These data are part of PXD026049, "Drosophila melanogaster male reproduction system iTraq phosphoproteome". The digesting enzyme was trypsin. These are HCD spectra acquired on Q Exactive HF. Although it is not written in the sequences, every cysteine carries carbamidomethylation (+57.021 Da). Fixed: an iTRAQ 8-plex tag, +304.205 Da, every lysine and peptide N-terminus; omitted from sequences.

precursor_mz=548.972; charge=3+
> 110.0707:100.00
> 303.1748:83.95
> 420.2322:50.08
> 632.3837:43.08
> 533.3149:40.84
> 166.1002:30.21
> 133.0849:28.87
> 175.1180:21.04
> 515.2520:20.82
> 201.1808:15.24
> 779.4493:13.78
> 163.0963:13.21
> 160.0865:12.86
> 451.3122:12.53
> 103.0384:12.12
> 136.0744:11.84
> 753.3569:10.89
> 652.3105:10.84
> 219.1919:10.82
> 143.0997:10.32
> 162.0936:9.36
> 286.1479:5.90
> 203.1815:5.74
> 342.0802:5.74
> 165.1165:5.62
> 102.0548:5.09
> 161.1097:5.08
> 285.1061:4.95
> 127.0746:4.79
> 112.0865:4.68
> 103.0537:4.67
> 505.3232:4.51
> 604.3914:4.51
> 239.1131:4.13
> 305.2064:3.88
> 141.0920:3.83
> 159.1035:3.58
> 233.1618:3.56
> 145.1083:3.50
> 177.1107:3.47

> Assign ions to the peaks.
- y1 +R, 175.1180
- y2 +Q, 303.1748
- y4 +PD, 515.2520
- y5 +H, 652.3105
- y6 +T, 753.3569
- b1 +D, 420.2322
- b2 +L, 533.3149
- b3 +V, 632.3837
- b4 +F, 779.4493
- y2-NH3, 286.1479
- a2, 505.3232
- a3, 604.3914
- internal TH, 239.1131
- imm. H, 110.0707
- imm. R-NH3, 112.0865

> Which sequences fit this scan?
#1 DLVFITHPDQR	99%

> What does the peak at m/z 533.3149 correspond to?
The ion b2 gives the peak at m/z 533.3149; it corresponds to the first 2 residues (DL), charge 1+.

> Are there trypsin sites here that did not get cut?
No site was missed.